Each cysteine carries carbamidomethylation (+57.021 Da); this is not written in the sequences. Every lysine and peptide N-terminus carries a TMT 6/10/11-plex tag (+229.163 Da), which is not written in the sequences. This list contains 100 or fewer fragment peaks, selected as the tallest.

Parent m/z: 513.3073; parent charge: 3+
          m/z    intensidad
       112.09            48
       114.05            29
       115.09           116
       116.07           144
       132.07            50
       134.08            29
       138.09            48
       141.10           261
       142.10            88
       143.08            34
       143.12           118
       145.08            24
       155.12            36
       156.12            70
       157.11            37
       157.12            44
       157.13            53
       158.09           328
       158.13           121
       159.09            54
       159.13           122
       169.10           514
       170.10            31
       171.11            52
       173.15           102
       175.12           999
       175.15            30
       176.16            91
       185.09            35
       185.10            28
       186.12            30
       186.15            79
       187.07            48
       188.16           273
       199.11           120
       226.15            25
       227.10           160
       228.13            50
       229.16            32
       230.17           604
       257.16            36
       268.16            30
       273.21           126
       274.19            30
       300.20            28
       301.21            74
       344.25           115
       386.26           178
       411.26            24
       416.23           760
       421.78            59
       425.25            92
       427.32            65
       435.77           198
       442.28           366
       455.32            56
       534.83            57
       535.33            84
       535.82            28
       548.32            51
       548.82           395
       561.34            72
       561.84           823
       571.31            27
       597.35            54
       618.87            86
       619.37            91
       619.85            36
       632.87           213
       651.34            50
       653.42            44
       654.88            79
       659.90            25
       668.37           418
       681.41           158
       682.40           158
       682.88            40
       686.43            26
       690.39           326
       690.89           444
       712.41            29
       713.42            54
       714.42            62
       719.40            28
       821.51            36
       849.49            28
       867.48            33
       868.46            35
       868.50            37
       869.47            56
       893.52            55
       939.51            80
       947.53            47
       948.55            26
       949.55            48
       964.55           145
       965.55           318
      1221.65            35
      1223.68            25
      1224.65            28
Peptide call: ADPKPEPAVR (prob. 99%)
Monoisotopic mass: 1536.9030 Da
Mass error: -1.9 ppm
Bonds covered: 8 of 9
Residues whose order the peaks leave open: P3-K4
Assignments: 112.09 immonium R-NH3, 141.10 int. PA-CO, 143.12 int. AV-CO, 157.11 y1-H2O, 158.09 y1-NH3, 159.09 y1-NH3 isotope, 169.10 int. PA, 170.10 int. PA isotope, 171.11 int. AV, 175.12 y1, 199.11 int. PE-CO, 227.10 int. PE, 230.17 tag ion, 257.16 y2-NH3, 273.21 a1, 274.19 y2, 301.21 b1, 416.23 b2, 425.25 y4-NH3, 427.32 int. PK-CO, 435.77 b4 2+, 442.28 y4, 455.32 int. PK, 548.82 b6 2+, 561.84 y8 2+, 571.31 y5, 597.35 b7 2+, 632.87 b8 2+, 651.34 y6-NH3, 668.37 y6, 681.41 int. PKPE, 682.40 b9 2+

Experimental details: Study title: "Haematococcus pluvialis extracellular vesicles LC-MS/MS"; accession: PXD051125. Sample conditions: organism: Haematococcus pluvialis; material: extracellular vesicles from culture medium; treatment: high light (350 µmol/m2/s) and sodium acetate (45 mM) stress; extract: exosome protein extraction kit, tryptic peptides; method: TMT labelling, HPLC fractionation, LC-MS/MS. Proteins were subjected to digestion with trypsin.